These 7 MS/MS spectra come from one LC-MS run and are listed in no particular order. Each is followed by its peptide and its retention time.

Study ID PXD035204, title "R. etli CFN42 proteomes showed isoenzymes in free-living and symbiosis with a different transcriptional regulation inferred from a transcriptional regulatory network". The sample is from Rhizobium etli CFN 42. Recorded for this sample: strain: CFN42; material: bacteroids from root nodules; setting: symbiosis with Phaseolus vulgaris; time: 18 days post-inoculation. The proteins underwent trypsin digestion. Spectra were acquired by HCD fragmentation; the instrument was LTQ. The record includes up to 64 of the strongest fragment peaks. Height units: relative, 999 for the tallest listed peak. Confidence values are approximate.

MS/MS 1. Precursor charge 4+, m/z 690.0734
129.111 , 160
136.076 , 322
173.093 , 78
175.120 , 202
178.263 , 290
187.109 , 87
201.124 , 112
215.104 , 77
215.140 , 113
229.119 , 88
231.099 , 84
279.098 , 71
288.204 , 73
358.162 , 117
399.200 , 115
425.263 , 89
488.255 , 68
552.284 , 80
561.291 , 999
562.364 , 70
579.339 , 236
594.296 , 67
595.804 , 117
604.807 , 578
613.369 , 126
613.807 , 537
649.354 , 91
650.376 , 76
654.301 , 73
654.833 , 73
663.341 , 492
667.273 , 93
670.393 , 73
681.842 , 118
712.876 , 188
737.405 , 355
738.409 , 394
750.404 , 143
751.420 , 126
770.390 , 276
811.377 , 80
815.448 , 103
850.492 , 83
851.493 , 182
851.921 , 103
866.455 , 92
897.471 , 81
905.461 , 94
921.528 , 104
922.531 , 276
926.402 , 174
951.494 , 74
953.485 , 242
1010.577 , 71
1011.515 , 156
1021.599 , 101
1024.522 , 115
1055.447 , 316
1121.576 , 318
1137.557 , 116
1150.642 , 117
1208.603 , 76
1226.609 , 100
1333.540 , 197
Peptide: TETHWGVDEYDVVSQNFTSHHIR (0.99)
Fragment annotation:
  175.12 y1
  288.20 y2
  425.26 y3
  649.35 y5
  750.40 y6
  897.47 y7
  1011.52 y8
  1226.61 y10
  613.81 y10²⁺
  663.34 y11²⁺
  712.88 y12²⁺
  770.39 y13²⁺
  851.92 y14²⁺
  231.10 b2
  811.38 b7
  926.40 b8
  1055.45 b9
  1333.54 b11
  667.27 b11²⁺
  561.29 y9-H2O²⁺
  1208.60 y10-H2O
  604.81 y10-H2O²⁺
  654.83 y11-NH3²⁺
  187.11 internal-VS
  215.10 internal-VD
  279.10 internal-YD
  136.08 Y immonium
RT (min): 113.0

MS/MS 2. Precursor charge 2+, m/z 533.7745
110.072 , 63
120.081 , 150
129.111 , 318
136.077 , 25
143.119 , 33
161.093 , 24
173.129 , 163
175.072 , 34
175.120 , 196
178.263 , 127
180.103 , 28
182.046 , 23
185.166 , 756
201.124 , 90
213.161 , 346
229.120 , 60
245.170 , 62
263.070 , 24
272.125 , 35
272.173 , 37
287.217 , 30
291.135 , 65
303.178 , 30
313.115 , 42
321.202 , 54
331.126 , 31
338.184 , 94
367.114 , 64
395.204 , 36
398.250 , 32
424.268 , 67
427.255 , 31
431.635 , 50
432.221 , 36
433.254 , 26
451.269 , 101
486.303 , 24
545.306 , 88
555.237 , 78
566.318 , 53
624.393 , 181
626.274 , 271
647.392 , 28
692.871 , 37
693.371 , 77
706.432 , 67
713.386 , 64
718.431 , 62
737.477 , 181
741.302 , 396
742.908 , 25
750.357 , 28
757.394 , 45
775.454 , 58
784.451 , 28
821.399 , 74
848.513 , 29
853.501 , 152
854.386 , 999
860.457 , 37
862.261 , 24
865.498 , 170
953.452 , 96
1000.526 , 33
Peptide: LVLDAC[Carbamidomethyl]GYR (0.99)
Fragment annotation:
  175.12 y1
  338.18 y2
  395.20 y3
  555.24 y4
  626.27 y5
  741.30 y6
  854.39 y7
  953.45 y8
  213.16 b2
  185.17 a2
  201.12 internal-LD-CO
  229.12 internal-LD
  136.08 Y immonium
RT (min): 85.5

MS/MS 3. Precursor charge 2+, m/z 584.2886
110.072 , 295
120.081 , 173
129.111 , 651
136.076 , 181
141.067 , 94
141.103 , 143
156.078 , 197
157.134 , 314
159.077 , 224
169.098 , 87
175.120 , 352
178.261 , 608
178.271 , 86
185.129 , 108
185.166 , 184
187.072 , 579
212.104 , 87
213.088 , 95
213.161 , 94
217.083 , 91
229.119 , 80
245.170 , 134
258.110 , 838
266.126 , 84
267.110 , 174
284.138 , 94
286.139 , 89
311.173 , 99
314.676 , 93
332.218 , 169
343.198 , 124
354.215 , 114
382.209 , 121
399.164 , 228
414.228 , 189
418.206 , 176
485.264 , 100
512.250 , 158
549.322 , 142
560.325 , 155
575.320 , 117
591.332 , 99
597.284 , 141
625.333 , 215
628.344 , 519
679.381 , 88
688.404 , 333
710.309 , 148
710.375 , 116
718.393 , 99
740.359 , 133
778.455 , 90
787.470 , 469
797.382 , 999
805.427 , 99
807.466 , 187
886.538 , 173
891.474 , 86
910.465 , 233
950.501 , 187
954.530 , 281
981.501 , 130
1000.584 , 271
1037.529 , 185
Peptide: GEAIGDLLDQH (0.99)
Fragment annotation:
  156.08 y1
  284.14 y2
  399.16 y3
  512.25 y4
  625.33 y5
  740.36 y6
  797.38 y7
  910.47 y8
  981.50 y9
  187.07 b2
  258.11 b3
  266.13 y2-H2O
  267.11 y2-NH3
  159.08 a2
  286.14 internal-IGD
  110.07 H immonium
Further peaks fit a co-eluting peptide: APNVVLDAITR (2+), giving b2 169.10, y1 175.12, b4 382.21, y5 575.32, y6 688.40, y7 787.47, y8 886.54, y9 1000.58
RT (min): 114.7

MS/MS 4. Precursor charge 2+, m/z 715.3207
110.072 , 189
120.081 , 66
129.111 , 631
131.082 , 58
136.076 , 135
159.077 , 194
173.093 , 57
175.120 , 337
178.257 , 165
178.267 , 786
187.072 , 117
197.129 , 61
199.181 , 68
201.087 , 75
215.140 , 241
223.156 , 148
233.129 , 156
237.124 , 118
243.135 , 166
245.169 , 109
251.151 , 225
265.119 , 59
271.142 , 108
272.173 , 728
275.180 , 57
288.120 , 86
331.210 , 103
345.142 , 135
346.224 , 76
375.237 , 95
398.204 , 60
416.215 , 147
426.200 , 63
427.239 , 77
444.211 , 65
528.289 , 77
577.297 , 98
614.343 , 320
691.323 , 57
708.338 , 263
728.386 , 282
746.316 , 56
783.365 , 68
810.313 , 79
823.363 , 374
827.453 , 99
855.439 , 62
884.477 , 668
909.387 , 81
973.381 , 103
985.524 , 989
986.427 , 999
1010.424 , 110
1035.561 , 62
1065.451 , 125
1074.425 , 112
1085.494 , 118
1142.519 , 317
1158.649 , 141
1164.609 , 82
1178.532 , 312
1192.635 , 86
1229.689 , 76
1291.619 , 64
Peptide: TGEGVYDMSDLSR (0.99)
Fragment annotation:
  175.12 y1
  375.24 y3
  577.30 y5
  708.34 y6
  823.36 y7
  986.43 y8
  1085.49 y9
  1142.52 y10
  159.08 b2
  288.12 b3
  345.14 b4
  444.21 b5
  426.20 b5-H2O
  131.08 a2
  416.22 a5
  136.08 Y immonium
RT (min): 98.5

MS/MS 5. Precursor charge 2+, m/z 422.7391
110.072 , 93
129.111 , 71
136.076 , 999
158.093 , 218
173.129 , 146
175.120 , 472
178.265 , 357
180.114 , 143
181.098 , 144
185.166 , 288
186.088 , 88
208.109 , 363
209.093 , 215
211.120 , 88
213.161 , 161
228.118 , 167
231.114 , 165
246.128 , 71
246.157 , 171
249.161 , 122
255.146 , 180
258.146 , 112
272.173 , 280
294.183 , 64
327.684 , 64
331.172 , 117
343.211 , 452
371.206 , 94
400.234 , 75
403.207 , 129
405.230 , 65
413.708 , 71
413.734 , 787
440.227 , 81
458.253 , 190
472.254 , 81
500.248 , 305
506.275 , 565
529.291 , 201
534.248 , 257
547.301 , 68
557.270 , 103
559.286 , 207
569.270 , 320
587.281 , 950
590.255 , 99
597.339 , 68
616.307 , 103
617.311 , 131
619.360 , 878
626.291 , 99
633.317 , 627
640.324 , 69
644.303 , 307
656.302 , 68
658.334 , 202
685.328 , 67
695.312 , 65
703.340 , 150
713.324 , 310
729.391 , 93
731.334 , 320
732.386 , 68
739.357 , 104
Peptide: QPLYAPR (0.99)
Fragment annotation:
  175.12 y1
  272.17 y2
  343.21 y3
  506.28 y4
  619.36 y5
  158.09 y1-NH3
  255.15 y2-NH3
  208.11 b2-H2O
  209.09 b2-NH3
  413.73 p-H2O²⁺
  136.08 Y immonium
RT (min): 47.9

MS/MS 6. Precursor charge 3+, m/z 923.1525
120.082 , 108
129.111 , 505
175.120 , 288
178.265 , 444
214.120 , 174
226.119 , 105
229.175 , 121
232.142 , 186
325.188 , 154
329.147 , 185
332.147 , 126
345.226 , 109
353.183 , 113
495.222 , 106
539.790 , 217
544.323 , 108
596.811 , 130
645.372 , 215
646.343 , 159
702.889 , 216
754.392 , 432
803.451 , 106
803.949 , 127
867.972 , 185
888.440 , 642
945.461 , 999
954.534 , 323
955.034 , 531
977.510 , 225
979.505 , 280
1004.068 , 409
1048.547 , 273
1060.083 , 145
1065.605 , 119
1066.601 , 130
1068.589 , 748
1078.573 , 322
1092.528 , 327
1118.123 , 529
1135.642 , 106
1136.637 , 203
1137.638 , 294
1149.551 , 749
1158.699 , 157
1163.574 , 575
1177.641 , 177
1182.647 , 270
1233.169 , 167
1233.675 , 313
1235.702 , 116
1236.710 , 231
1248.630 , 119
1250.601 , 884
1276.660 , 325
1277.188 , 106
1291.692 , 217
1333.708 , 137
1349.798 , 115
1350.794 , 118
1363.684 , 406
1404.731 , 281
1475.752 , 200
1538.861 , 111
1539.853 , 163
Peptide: LVHEAGFPAGVVNIITGFGPSC[Carbamidomethyl]GAALGR (0.99)
Fragment annotation:
  175.12 y1
  232.14 y2
  345.23 y3
  544.32 y6
  888.44 y9
  945.46 y10
  1092.53 y11
  1149.55 y12
  1250.60 y13
  1363.68 y14
  754.39 b7
  979.51 b10
  1078.57 b11
  539.79 b11²⁺
  1177.64 b12
  1291.69 b13
  646.34 b13²⁺
  702.89 b14²⁺
  226.12 internal-PAG
  325.19 internal-PAGV
  120.08 F immonium
RT (min): 170.4

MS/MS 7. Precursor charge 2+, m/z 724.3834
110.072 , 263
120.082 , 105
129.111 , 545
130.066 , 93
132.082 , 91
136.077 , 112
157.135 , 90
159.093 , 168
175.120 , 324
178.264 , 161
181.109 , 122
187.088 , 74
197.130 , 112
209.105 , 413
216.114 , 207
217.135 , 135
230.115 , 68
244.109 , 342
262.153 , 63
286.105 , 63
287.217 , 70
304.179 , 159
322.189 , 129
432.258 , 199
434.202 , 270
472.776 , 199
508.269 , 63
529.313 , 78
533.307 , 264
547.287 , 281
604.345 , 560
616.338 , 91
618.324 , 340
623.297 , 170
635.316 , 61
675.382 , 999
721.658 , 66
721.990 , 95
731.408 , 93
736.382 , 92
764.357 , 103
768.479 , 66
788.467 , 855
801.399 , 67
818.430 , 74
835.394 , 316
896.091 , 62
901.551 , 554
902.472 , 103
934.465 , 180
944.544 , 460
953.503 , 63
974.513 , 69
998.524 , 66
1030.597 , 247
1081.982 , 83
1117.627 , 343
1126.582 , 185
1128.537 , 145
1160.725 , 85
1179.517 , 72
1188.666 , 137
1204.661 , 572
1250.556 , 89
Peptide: GWSSELLAATGLSR (0.99)
Fragment annotation:
  175.12 y1
  262.15 y2
  432.26 y4
  533.31 y5
  604.35 y6
  675.38 y7
  788.47 y8
  901.55 y9
  1030.60 y10
  1117.63 y11
  1204.66 y12
  244.11 b2
  216.11 a2
  230.12 internal-ATG
  159.09 W immonium
RT (min): 156.6